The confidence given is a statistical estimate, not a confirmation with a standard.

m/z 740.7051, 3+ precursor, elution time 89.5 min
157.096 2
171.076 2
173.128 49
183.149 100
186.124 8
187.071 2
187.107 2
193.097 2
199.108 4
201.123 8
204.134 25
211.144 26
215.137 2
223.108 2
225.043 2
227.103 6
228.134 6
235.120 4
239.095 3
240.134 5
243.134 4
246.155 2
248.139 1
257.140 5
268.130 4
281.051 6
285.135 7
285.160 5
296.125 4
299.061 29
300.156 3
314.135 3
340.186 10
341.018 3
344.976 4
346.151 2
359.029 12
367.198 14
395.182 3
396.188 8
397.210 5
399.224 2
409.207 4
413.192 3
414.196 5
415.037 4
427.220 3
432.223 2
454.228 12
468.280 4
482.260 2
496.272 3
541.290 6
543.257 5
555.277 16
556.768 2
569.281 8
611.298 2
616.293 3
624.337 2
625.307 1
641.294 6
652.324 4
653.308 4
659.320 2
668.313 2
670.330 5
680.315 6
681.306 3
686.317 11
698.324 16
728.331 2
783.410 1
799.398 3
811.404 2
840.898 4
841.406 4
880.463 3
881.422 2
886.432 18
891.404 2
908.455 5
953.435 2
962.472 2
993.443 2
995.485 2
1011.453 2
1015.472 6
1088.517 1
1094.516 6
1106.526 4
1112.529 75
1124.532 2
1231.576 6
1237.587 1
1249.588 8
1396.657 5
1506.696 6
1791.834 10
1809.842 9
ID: SLPIEGVQFHPESIMTSYGK
Confidence: near certain
Other candidates: none found
PTMs: none; Formula: C100H154N24O31S; Theoretical neutral mass: 2219.0933 Da; Precursor mass error: +0.1 ppm; Intensity explained: 72%; Backbone bonds with an ion: 14 of 19; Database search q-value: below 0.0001; Species: Priestia megaterium; Observed mass: 2219.093 Da; Order not shown by the fragments: S1-L2, P3-I4, G6-Q8, G19-K20
Identified fragments:
204.134  y2 +GK
367.198  y3 +Y
454.228  y4 +S
555.277  y5 +T
686.317  y6 +M
799.398  y7 +I
886.432  y8 +S
1015.472  y9 +E
1112.529  y10 +P
556.768  y10²⁺
1249.588  y11 +H
1396.657  y12 +F
840.898  y15²⁺ +GVQ
1809.842  y16 +E
201.123  b2 +SL
186.124  y2-H2O
187.107  y2-NH3
668.313  y6-H2O
1094.516  y10-H2O
1231.576  y11-H2O
616.293  y11-H2O²⁺
1506.696  y13-H2O
1791.834  y16-H2O
659.320  b12-NH3²⁺
173.128  a2
157.096  int(GV)
183.149  int(LP-CO)
187.071  int(EG)
199.108  int(PE-CO)
211.144  int(LP)
215.137  int(IE-CO)
227.103  int(PE)
228.134  int(VQ)
235.120  int(HP)
243.134  int(IE)
257.140  int(FH-CO)
285.135  int(FH)
296.125  int(PES-H2O)
300.156  int(IEG)
314.135  int(PES)
340.186  int(PIE)
397.210  int(PIEG)
399.224  int(IEGV)
413.192  int(QFH)
414.196  int(EGVQ)
427.220  int(PESI)
432.223  int(GVQF)
496.272  int(PIEGV)
624.337  int(PIEGVQ)
841.406  y15²⁺ iso1

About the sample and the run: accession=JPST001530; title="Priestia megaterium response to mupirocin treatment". Origin (species): Priestia megaterium NBRC 15308 = ATCC 14581. The sample: strain: NBRC 15308 (ATCC 14581). The enzyme used for digestion was trypsin. The peptides were measured on Q Exactive.